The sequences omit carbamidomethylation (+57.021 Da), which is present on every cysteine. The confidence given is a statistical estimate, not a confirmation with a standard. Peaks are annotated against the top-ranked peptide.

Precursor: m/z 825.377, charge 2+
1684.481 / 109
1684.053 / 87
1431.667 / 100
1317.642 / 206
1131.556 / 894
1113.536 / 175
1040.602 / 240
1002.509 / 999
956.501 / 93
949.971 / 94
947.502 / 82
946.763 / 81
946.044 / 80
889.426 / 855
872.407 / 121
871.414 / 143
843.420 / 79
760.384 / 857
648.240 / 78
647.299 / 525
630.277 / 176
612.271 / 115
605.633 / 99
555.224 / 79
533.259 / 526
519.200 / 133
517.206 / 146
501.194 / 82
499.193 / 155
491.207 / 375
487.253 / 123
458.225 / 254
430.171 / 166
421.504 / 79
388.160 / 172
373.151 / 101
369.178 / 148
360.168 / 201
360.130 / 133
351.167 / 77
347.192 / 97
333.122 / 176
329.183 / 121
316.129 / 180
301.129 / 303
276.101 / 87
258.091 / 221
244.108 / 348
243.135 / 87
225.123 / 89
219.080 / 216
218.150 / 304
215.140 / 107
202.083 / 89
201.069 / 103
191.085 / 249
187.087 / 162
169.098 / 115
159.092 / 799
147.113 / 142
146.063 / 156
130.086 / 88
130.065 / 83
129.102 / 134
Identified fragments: y1 (147.11), y2 (218.15), y3 (347.19), y5 (533.26), y6 (647.30), y7 (760.38), y8 (889.43), y9 (1002.51), y10 (1131.56), y11 (1317.64), y13 (1431.67), b2 (219.08), b3 (276.10), b4 (333.12), b5 (519.20), b6 (648.24), y1-H2O (129.10), y1-NH3 (130.09), y3-H2O (329.18), y4-H2O (458.23), y6-NH3 (630.28), y8-H2O (871.41), y8-NH3 (872.41), y10-H2O (1113.54), b2-H2O (201.07), b3-H2O (258.09), b5-H2O (501.19), a2 (191.09), a5 (491.21), int. SGG (202.08), int. EL-CO (215.14), int. EL-H2O (225.12), int. EL (243.14), int. GW (244.11), int. GGW (301.13), int. WE (316.13), int. GWE (373.15), int. SGGW (388.16), int. GGWE (430.17), imm(W) (159.09)
Interpretation: MSGGWELELNGT[Formyl]EAK
Estimated probability: 90%
Monoisotopic mass: 1648.7403 Da | Intensity explained: 79% | Source protein: Complement component 1 Q subcomponent-binding protein, mitochondrial (C1QBP, Q07021) | Residues: 105-119 | Protein's organism: Homo sapiens | Precursor neutral mass: 1648.739 Da

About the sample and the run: This one is from Homo sapiens. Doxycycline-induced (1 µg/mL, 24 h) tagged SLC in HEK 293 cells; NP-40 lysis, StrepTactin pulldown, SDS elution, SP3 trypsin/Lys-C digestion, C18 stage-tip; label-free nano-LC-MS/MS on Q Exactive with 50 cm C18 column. Protein digestion was performed with trypsin. How were the spectra acquired? On Q Exactive, using HCD.